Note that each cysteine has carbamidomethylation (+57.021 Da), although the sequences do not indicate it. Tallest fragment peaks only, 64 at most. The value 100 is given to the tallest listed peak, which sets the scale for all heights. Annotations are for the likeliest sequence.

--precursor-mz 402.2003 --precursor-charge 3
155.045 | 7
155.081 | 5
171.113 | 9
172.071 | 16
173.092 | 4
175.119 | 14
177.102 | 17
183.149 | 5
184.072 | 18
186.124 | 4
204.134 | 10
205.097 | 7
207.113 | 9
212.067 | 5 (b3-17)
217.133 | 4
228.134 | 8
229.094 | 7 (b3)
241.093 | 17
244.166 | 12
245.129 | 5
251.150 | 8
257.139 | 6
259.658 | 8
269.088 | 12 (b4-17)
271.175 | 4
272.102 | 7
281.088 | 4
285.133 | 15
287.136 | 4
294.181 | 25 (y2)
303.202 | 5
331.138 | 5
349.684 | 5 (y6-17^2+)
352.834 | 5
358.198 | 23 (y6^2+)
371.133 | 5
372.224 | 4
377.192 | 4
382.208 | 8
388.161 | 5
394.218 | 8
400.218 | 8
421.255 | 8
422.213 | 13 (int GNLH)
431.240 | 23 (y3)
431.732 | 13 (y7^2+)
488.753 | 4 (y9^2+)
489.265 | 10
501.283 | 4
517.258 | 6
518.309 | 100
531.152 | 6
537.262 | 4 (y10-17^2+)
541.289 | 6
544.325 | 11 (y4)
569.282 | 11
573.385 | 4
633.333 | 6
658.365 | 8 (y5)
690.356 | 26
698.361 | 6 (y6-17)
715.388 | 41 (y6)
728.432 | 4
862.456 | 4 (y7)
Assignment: GGNGGFGNLHFK
Certainty: 0.98
PTMs: none; Chemical formula: C54H77N17O15; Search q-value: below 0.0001; Species: Ruegeria pomeroyi

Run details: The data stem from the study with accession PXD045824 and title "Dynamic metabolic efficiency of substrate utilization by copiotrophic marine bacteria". Species listed for the study: Alteromonas macleodii and Ruegeria pomeroyi DSS-3. Sample details: strain: DSS-3; material: cells; medium: acetate. Proteolytic enzyme: trypsin. The mass spectrometer was Orbitrap Fusion.